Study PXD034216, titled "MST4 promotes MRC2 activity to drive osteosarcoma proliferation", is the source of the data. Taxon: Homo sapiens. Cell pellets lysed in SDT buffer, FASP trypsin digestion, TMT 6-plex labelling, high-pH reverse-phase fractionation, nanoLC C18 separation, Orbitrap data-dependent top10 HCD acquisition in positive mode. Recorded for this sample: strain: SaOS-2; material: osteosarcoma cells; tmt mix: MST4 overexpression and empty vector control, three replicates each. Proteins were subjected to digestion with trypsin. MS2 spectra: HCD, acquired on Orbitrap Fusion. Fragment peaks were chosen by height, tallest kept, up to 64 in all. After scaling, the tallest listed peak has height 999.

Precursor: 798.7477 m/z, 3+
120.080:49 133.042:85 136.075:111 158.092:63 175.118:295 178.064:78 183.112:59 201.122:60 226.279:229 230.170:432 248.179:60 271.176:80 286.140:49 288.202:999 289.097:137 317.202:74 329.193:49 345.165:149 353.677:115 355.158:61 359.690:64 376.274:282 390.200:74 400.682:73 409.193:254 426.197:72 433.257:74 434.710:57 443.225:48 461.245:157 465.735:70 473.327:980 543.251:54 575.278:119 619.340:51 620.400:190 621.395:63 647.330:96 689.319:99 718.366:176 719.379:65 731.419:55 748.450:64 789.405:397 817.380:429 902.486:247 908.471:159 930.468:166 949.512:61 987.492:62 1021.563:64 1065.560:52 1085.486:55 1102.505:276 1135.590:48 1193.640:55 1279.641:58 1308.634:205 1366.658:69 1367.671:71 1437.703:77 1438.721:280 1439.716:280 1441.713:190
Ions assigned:
120.080 imm F
133.042 imm C(cam)
230.170 intact tag
286.140 int(LGD)
376.274 y1
390.200 b1
443.225 b2-H2O
461.245 b2
473.327 y2
575.278 b3
620.400 y3
689.319 b4
731.419 y4-NH3
748.450 y4
817.380 b5
908.471 y5
930.468 b6
987.492 b7
1021.563 y6
1085.486 b8-NH3
1102.505 b8
1193.640 y8
Candidate: [TMT6plex]-C[Carbamidomethyl]ANNQLGDVTALC[Carbamidomethyl]QFPK[TMT6plex]
Confidence: 99%
PTMs: a TMT 6/10/11-plex tag on the N-terminus, carbamidomethylation on C1, carbamidomethylation on C13 and a TMT 6/10/11-plex tag on K17
Monoisotopic mass: 2393.2237 Da
Mass error: -1.0 ppm
Share of listed intensity explained: 40%
Cleavages seen: 15 of 16
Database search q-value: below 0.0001
Species: Homo sapiens
Residues whose order the peaks leave open: T10-A11